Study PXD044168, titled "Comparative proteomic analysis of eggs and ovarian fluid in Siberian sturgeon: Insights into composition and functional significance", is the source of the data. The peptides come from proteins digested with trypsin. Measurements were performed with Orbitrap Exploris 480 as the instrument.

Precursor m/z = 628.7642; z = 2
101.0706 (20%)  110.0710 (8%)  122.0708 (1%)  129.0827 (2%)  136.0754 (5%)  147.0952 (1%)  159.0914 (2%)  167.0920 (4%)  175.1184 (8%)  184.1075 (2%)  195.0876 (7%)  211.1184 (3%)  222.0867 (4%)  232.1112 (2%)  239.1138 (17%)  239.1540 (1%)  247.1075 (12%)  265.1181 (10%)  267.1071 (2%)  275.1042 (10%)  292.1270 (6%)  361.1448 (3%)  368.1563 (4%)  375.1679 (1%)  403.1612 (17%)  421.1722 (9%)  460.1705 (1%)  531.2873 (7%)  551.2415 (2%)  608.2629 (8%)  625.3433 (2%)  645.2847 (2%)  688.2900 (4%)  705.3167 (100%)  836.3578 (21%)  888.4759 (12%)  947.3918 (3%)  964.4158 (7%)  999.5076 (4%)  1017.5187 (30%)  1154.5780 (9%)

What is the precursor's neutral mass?
In daltons, 1255.514, from (m/z − 1.00728) × 2.

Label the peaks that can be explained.
175.1184 [y1 +R]; 551.2415 [y5]; 608.2629 [y6 +G]; 705.3167 [y7 +P]; 836.3578 [y8 +M]; 964.4158 [y9 +Q]; 421.1722 [b3 +EYQ]; 688.2900 [y7-NH3]; 947.3918 [y9-NH3]; 275.1042 [b2-H2O]; 403.1612 [b3-H2O]; 265.1181 [a2]; 292.1270 [int YQ]; 460.1705 [int PGGC(+45.99)V]; 101.0706 [imm(Q)]; 136.0754 [imm(Y)]

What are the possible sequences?
EYQMPGGC(+45.99)VAR - confident, 99%

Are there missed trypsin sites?
No missed sites.